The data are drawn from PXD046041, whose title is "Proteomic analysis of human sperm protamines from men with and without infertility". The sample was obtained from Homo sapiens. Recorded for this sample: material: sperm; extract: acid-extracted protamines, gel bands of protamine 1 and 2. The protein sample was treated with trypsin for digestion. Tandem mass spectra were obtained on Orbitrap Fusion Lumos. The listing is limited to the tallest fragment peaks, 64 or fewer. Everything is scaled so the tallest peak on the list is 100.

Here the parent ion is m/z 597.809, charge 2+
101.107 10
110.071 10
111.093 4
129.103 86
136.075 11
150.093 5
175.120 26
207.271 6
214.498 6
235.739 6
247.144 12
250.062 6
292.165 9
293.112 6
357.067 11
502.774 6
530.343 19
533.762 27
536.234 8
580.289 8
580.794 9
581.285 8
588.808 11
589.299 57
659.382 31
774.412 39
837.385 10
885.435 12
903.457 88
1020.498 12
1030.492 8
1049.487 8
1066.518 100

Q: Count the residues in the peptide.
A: Length: 9 residues.

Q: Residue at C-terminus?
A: Arginine, written R.

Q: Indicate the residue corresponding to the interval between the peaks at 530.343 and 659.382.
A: The gap equals 129.039 and corresponds to glutamate (E), which has a residue mass of 129.043.

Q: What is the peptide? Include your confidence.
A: KYEDEINKR (99%)

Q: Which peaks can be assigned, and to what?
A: 175.120 (y1), 530.343 (y4), 659.382 (y5), 774.412 (y6), 903.457 (y7), 1066.518 (y8), 533.762 (y8++), 292.165 (b2), 536.234 (b4), 1020.498 (b8), 885.435 (y7-H2O), 1049.487 (y8-NH3), 101.107 (a1), 588.808 (parent-H2O++), 589.299 (parent-NH3++), 293.112 (YE internal), 136.075 (immonium Y)

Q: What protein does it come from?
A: Keratin, type II cytoskeletal 5 (KRT5, P13647), residues 257 to 265 (not unique: other genes encoding it, 9).

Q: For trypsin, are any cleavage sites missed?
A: The enzyme failed to cut after K1 and K8, giving a count of 2.